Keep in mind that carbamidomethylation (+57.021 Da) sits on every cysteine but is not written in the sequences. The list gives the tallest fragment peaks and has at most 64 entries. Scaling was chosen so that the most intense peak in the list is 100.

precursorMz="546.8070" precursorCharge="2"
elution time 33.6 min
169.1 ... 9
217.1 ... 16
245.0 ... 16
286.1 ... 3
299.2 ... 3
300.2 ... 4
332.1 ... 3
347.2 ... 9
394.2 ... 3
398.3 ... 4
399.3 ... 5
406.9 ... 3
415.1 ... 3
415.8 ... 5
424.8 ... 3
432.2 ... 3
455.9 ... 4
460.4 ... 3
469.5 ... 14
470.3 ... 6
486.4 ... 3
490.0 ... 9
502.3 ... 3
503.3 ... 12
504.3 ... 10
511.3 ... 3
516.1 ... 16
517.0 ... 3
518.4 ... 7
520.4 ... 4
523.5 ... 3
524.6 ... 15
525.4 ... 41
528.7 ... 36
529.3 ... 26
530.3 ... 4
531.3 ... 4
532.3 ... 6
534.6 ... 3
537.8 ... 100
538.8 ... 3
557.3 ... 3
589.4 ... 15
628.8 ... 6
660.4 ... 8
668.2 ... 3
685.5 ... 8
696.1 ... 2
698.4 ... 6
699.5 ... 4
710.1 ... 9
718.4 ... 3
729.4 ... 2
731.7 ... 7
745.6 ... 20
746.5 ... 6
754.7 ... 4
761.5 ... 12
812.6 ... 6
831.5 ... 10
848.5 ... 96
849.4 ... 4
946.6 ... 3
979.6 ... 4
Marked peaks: 347.2 [y3 +SIK]; 518.4 [y4 +K[Carbamyl]]; 589.4 [y5 +A]; 660.4 [y6 +A]; 761.5 [y7 +T]; 848.5 [y8 +S]; 424.8 [y8 2+]; 979.6 [y9 +M]; 332.1 [b3 +IMS]; 504.3 [b5 +TA]; 946.6 [b9]; 831.5 [y8-NH3]; 415.1 [b4-H2O]; 557.3 [b6-H2O]; 729.4 [b7-NH3]; 217.1 [a2]; 718.4 [a7]; 537.8 [precursor-H2O 2+]; 849.4 [y8 isotope]
Top candidate: IMSTAAK[Carbamyl]SIK, 90%
Modified residues: carbamylation on K7 | Elemental formula: C46H85N13O15S | Theoretical neutral mass: 1091.6009 Da | Mass error: -1.3 ppm | Share of listed intensity explained: 46% | Bond coverage: 8 of 9 | From protein: Putative aldehyde dehydrogenase DhaS (dhaS, O34660) | Protein positions: 252-261 | Organism: Bacillus subtilis | Stretches of unproven order: S8-I9

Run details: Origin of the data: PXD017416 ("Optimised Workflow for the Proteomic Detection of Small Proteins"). Sample: Bacillus subtilis subsp. subtilis str. 168. Recorded for this sample: strain: 168 trp+; material: cells; extract: Lys-C digest; method: LTQ Orbitrap Elite, CID. How were the ions fragmented? By CID. The fragment scans are low resolution (about ±0.5 m/z).